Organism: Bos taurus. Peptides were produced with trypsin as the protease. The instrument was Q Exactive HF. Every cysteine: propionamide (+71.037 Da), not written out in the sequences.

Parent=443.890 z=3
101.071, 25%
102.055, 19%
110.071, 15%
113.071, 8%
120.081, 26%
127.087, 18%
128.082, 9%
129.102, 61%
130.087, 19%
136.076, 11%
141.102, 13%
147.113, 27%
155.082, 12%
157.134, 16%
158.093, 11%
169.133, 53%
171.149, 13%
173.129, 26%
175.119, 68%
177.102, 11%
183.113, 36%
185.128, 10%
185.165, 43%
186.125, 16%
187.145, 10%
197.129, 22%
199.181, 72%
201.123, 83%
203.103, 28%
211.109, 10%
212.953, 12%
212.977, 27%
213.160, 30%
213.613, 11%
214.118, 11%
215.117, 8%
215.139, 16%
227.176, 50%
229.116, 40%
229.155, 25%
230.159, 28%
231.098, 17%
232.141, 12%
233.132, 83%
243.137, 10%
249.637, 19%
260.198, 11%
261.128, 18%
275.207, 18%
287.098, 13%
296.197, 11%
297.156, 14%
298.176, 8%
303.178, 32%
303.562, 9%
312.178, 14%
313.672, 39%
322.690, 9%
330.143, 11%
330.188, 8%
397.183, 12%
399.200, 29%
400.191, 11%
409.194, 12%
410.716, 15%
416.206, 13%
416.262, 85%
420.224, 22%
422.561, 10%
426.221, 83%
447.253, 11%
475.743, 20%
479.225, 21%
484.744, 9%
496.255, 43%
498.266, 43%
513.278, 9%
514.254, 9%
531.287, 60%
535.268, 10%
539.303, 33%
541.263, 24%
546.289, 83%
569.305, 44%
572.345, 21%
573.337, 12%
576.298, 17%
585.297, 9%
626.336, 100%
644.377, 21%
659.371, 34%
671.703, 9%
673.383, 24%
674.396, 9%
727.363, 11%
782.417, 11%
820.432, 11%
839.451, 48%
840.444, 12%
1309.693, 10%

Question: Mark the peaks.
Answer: 626.34 = y5 | 233.13 = a2 | 426.22 = y3 | 175.12 = y1 | 839.45 = y8 | 313.67 = y5²⁺ | 539.30 = y4 | 541.26 = b6-CH4SO | 197.13 = b2-CH4SO | 420.22 = y8²⁺ | 475.74 = y9-H2O²⁺ | 102.06 = imm E | 261.13 = b2 | 110.07 = imm H | 312.18 = y2 | 409.19 = y3-NH3 | 840.44 = b9-CH4SO | 782.42 = y7 | 214.12 = GGV internal | 158.09 = y1-NH3 | 213.61 = y3²⁺ | 727.36 = b8-CH4SO | 535.27 = y10²⁺ | 484.74 = y9²⁺ | 298.18 = b3-CH4SO

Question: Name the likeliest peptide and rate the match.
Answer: M(ox)ITEGGVSINHR 99%

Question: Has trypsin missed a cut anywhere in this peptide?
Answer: It has none.

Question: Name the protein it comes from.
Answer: Tyrosine--tRNA ligase (YARS2, A5D7G0), residues 429 to 440.

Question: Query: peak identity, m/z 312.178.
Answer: The ion y2 gives the peak at m/z 312.178; it corresponds to the last 2 residues (HR), charge 1+.

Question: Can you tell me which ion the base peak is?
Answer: m/z 626.336 represents y5, namely the last 5 residues (SINHR), charge 1+.